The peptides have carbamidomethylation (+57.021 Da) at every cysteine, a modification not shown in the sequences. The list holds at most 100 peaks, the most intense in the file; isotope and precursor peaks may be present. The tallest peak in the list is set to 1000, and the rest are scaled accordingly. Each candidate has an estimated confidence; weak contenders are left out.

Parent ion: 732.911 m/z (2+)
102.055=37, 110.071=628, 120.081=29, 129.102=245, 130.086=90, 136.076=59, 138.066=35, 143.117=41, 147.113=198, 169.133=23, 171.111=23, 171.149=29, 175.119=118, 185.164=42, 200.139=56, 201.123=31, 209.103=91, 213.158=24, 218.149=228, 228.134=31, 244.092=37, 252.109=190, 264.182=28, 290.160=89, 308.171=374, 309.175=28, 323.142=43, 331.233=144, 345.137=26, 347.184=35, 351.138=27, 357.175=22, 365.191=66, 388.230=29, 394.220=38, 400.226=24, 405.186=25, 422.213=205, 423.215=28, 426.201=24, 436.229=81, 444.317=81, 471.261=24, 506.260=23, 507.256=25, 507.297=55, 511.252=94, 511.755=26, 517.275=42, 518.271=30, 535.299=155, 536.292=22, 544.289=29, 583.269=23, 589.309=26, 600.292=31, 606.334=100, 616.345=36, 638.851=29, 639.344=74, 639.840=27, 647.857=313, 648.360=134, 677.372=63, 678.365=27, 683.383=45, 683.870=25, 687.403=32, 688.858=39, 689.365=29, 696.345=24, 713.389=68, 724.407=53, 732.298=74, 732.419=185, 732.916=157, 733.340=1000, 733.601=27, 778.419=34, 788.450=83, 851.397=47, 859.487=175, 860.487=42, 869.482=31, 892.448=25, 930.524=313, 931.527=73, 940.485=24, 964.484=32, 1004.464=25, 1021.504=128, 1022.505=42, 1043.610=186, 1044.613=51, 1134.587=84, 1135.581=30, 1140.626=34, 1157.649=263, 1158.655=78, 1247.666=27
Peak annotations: 102.055 = imm E, 110.071 = imm H, 129.102 = y1-H2O+, 130.086 = y1-NH3+, 143.117 = a2+, 147.113 = y1+, 171.111 = b2+, 200.139 = y2-H2O+, 201.123 = y2-NH3+, 209.103 = int(AH), 218.149 = y2+, 228.134 = int(NL), 244.092 = int(NE), 252.109 = int(HN), 290.160 = b3-H2O+, 308.171 = b3+, 309.175 = b3+ 13C, 331.233 = y3+, 345.137 = int(TNE), 357.175 = int(NEL), 365.191 = int(HNL), 394.220 = a4+, 405.186 = b4-NH3+, 422.213 = b4+, 423.215 = b4+ 13C, 436.229 = int(AHNL), 444.317 = y4+, 511.252 = b10++, 511.755 = b10++ 13C, 518.271 = b5-NH3+, 535.299 = b5+, 589.309 = b6-NH3+, 606.334 = b6+, 638.851 = y12-H2O++, 639.344 = y12-NH3++, 647.857 = y12++, 648.360 = y12++ 13C, 677.372 = b7+, 687.403 = y6+, 778.419 = b8+, 788.450 = y7+, 859.487 = y8+, 860.487 = y8+ 13C, 930.524 = y9+, 931.527 = y9+ 13C, 1021.504 = b10+, 1022.505 = b10+ 13C, 1043.610 = y10+, 1044.613 = y10+ 13C, 1134.587 = b11+, 1135.581 = b11+ 13C, 1140.626 = y11-NH3+, 1157.649 = y11+, 1158.655 = y11+ 13C, 1247.666 = b12+
Possible peptides:
1. VAHNLAATNELLAK [99%]
Mods: none
Formula: C64H109N19O20
Calculated monoisotopic mass: 1463.8096 Da
Intensity explained: 67%
Bond coverage: 11 of 13
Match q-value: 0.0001

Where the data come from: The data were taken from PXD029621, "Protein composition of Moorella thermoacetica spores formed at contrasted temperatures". Source organism: Moorella thermoacetica ATCC 39073. The sample: strain: ATCC 39073; material: spores; treatment: sporulation at 55 °C; medium: meat liver agar; extract: total spore protein extract. Digestion protease: trypsin. Run on Exactive Plus, fragmented with HCD.